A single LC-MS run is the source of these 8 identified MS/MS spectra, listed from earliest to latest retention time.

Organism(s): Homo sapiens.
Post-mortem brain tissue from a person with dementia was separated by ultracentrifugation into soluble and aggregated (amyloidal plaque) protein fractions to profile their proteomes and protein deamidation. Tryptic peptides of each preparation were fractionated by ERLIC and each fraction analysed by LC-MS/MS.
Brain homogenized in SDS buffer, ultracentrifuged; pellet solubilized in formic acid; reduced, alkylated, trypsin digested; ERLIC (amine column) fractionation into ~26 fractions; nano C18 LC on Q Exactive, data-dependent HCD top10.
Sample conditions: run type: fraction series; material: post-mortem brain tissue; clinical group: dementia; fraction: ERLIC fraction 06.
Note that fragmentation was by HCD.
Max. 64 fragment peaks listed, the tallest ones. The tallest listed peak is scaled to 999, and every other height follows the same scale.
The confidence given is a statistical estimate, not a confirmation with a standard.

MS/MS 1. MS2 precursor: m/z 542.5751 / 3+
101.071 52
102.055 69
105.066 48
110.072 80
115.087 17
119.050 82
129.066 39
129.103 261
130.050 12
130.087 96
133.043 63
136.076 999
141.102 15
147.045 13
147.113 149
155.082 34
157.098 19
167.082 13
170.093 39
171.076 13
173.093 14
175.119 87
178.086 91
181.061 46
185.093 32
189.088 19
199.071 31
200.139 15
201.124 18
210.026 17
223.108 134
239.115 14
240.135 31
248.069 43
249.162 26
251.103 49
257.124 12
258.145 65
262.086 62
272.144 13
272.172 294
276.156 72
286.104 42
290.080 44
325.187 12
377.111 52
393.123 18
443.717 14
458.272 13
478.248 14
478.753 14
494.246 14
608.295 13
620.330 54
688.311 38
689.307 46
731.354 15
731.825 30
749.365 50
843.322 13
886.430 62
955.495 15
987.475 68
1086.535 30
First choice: YSC[+57.0215]Q[+0.9840]VTHEGSTVEK
Estimated probability: 99%
Chemical formula: C67H104N18O27S
Calculated monoisotopic mass: 1624.7039 Da
Measured neutral mass: 1624.703 Da
Interpreted peaks: 102.06: imm E; 110.07: imm H; 129.10: y1-H2O; 130.09: y1-NH3; 133.04: imm C(cam); 136.08: imm Y; 147.11: y1; 171.08: internal ST-H2O; 189.09: internal ST; 201.12: internal VT; 223.11: a2; 239.12: internal TH; 248.07: internal SC[+57.0215]; 251.10: b2; 258.15: y2-H2O; 262.09: internal C[+57.0215]Q[+0.9840]-CO; 276.16: y2; 290.08: internal C[+57.0215]Q[+0.9840]; 377.11: internal SC[+57.0215]Q[+0.9840]; 393.12: b3-H2O; 443.72: y8^2+; 494.25: y9^2+; 608.30: y11^2+; 620.33: y6; 688.31: y12^2+; 731.35: y7-H2O; 731.83: y13^2+; 749.37: y7; 886.43: y8; 987.48: y9; 1086.54: y10

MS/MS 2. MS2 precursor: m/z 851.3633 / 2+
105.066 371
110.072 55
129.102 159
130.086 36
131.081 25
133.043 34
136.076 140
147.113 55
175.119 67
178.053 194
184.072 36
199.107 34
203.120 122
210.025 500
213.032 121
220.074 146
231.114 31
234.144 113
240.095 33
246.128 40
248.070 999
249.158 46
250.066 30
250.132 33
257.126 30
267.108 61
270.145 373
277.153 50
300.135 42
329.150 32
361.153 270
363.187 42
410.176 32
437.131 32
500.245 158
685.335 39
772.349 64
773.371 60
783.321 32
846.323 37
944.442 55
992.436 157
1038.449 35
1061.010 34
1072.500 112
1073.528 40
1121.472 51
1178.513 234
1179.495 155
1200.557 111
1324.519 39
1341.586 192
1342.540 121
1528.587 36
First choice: SC[+57.0215]IYGEGYSNAHESK
Estimated probability: 99%
Chemical formula: C71H104N20O27S
Calculated monoisotopic mass: 1700.7100 Da
Species: Homo sapiens
Measured neutral mass: 1700.712 Da
Interpreted peaks: 110.07: imm H; 129.10: y1-H2O; 130.09: y1-NH3; 133.04: imm C(cam); 136.08: imm Y; 147.11: y1; 220.07: a2; 234.14: y2; 248.07: b2; 249.16: internal IY-CO; 267.11: internal HE; 277.15: internal IY; 361.15: b3; 363.19: y3; 410.18: internal SNAH; 500.25: y4; 685.34: y6; 772.35: y7; 992.44: y9; 1121.47: y10; 1178.51: y11; 1324.52: y12-NH3; 1341.59: y12

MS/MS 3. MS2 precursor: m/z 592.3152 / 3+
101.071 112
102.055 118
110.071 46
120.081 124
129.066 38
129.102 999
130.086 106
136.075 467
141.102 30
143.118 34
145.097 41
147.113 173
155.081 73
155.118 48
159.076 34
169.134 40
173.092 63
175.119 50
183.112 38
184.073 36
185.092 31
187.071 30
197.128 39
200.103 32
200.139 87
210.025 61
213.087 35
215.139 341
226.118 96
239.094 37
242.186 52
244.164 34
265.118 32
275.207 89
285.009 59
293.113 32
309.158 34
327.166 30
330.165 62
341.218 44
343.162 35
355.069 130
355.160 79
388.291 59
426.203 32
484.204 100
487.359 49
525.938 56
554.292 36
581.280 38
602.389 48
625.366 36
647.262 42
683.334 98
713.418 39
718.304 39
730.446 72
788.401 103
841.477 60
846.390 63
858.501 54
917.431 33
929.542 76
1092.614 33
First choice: KAPGAEEYAQQDVLKK
Estimated probability: 99%
Chemical formula: C78H127N21O26
Calculated monoisotopic mass: 1773.9261 Da
Species: Homo sapiens
Measured neutral mass: 1773.924 Da
Interpreted peaks: 101.07: imm Q; 102.06: imm E; 129.10: y1-H2O; 130.09: y1-NH3; 136.08: imm Y; 147.11: y1; 183.11: b2-NH3; 200.14: b2; 226.12: internal APG; 275.21: y2; 343.16: internal QDV; 355.16: internal PGAE; 388.29: y3; 484.20: internal PGAEE; 487.36: y4; 525.94: y14^3+; 554.29: b6; 602.39: y5; 647.26: internal PGAEEY; 683.33: b7; 713.42: y6-NH3; 730.45: y6; 788.40: y14^2+; 841.48: y7-NH3; 846.39: b8; 858.50: y7; 917.43: b9; 929.54: y8; 1092.61: y9

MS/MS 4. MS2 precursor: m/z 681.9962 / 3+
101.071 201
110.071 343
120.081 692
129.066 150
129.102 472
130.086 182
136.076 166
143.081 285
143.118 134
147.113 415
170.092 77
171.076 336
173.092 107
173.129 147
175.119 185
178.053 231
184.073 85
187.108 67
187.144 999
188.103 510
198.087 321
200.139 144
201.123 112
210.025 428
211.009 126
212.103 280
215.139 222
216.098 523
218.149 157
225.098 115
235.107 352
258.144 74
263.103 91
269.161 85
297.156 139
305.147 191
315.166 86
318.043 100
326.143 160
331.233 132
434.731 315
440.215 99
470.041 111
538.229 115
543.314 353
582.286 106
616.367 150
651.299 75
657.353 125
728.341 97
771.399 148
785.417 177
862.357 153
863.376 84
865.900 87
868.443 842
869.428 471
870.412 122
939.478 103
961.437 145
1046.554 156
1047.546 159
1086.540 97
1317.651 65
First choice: NTVSTSHSGSFAPNNPDLAK
Estimated probability: 99%
Chemical formula: C86H134N26O32
Calculated monoisotopic mass: 2042.9657 Da
Species: Homo sapiens
Measured neutral mass: 2042.967 Da
Interpreted peaks: 110.07: imm H; 120.08: imm F; 129.10: y1-H2O; 130.09: y1-NH3; 147.11: y1; 187.11: internal VS; 188.10: a2; 198.09: b2-H2O; 200.14: y2-H2O; 201.12: y2-NH3; 212.10: internal PN; 216.10: b2; 218.15: y2; 225.10: internal SH; 235.11: internal SF; 297.16: b3-H2O; 315.17: b3; 326.14: internal TSH; 331.23: y3; 434.73: y8^2+; 440.22: internal NPDL; 538.23: internal PNNPD; 543.31: y5; 657.35: y6; 771.40: y7; 868.44: y8; 939.48: y9; 1086.54: y10; 1317.65: y13

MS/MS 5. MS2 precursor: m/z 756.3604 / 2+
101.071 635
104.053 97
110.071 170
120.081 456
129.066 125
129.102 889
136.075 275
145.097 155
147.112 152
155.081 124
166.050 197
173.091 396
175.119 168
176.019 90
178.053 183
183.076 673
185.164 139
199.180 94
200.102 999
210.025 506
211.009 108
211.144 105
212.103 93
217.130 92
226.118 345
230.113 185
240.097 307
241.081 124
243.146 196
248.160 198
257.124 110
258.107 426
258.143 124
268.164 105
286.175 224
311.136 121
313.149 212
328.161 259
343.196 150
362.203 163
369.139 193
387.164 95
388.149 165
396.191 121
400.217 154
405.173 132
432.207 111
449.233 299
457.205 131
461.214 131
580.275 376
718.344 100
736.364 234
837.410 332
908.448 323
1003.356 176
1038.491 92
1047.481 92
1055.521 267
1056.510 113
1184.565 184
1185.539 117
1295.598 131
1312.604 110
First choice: AQQEFATGVMSNKT
Estimated probability: 99%
Chemical formula: C63H102N18O23S
Calculated monoisotopic mass: 1510.7086 Da
Species: Homo sapiens
Measured neutral mass: 1510.706 Da
Interpreted peaks: 101.07: imm Q; 104.05: imm M; 120.08: imm F; 183.08: b2-NH3; 200.10: b2; 212.10: internal ATG-H2O; 230.11: internal ATG; 248.16: y2; 258.14: internal TGV; 311.14: b3-NH3; 328.16: b3; 362.20: y3; 387.16: internal QEF-H2O; 405.17: internal QEF; 432.21: y4-NH3; 449.23: y4; 457.21: b4; 461.21: internal MSNK; 580.28: y5; 736.36: y7; 837.41: y8; 908.45: y9; 1038.49: y10-NH3; 1055.52: y10; 1184.57: y11; 1295.60: y12-NH3

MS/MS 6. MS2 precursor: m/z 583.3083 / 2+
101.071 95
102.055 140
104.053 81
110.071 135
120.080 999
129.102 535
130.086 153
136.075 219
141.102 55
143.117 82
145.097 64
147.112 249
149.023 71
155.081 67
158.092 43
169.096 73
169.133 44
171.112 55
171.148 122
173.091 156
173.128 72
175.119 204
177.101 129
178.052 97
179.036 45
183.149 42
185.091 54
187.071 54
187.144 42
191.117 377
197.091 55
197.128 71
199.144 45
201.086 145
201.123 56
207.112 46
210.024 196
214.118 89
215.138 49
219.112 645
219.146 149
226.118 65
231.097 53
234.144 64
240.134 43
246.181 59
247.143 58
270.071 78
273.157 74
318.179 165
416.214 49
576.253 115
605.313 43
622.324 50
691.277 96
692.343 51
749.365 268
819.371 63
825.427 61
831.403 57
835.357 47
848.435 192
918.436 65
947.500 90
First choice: FAVVGSTEEVK
Estimated probability: 99%
Chemical formula: C52H84N12O18
Calculated monoisotopic mass: 1164.6027 Da
Measured neutral mass: 1164.602 Da
Interpreted peaks: 102.06: imm E; 120.08: imm F; 129.10: y1-H2O; 130.09: y1-NH3; 143.12: internal AV-CO; 147.11: y1; 171.11: internal AV; 171.15: internal VV-CO; 191.12: a2; 199.14: internal VV; 219.11: b2; 231.10: internal TE; 246.18: y2; 318.18: b3; 605.31: y5; 692.34: y6; 749.37: y7; 831.40: y8-NH3; 848.44: y8; 947.50: y9

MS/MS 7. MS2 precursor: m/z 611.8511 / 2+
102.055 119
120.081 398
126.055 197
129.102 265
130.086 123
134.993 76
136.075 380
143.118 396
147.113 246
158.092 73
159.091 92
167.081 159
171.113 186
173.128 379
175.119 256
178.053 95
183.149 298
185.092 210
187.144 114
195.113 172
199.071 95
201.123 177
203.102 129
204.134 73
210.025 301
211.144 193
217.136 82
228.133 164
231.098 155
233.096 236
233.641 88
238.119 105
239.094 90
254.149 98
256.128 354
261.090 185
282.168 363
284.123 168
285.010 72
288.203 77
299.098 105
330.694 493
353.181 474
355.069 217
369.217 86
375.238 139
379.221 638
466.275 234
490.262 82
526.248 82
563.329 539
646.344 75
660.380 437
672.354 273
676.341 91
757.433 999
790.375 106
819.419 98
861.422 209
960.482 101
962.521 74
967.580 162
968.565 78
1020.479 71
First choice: [+42.0106]-RGPLPPPPPPR
Estimated probability: 90%
Chemical formula: C57H91N17O13
Calculated monoisotopic mass: 1221.6982 Da
Species: Homo sapiens
Measured neutral mass: 1221.688 Da
Interpreted peaks: 158.09: y1-NH3; 175.12: y1; 282.17: b5^2+; 330.69: b6^2+; 379.22: b7^2+; 466.28: b4; 563.33: b5; 660.38: b6; 757.43: b7; 967.58: y9

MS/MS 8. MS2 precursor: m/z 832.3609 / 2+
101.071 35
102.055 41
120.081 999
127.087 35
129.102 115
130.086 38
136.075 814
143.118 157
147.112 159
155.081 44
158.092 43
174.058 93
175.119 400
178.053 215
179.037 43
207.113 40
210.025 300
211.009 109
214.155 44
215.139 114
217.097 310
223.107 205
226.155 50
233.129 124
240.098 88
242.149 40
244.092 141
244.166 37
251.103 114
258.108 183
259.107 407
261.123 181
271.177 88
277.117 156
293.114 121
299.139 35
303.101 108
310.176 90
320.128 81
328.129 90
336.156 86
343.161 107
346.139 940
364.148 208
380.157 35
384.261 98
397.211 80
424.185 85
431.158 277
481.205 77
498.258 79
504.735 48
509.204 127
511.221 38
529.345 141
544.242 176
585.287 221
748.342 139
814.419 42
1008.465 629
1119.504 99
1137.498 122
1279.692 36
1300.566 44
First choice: [+42.0106]-SFSYEPYYSTSYK
Estimated probability: 99%
Chemical formula: C79H102N14O26
Calculated monoisotopic mass: 1662.7090 Da
Species: Homo sapiens
Measured neutral mass: 1662.707 Da
Interpreted peaks: 102.06: a1; 120.08: imm F; 129.10: y1-H2O; 130.09: y1-NH3; 136.08: imm Y; 147.11: y1; 223.11: internal SY-CO; 233.13: internal PY-CO; 251.10: internal SY; 259.11: b2-H2O; 261.12: internal PY; 277.12: b2; 293.11: internal YE; 310.18: y2; 336.16: a3; 346.14: b3-H2O; 364.15: b3; 397.21: y3; 424.19: internal PYY; 498.26: y4; 504.74: y8^2+; 509.20: b4-H2O; 511.22: internal PYYS; 585.29: y5; 748.34: y6; 1008.47: y8; 1119.50: y9-H2O; 1137.50: y9; 1300.57: y10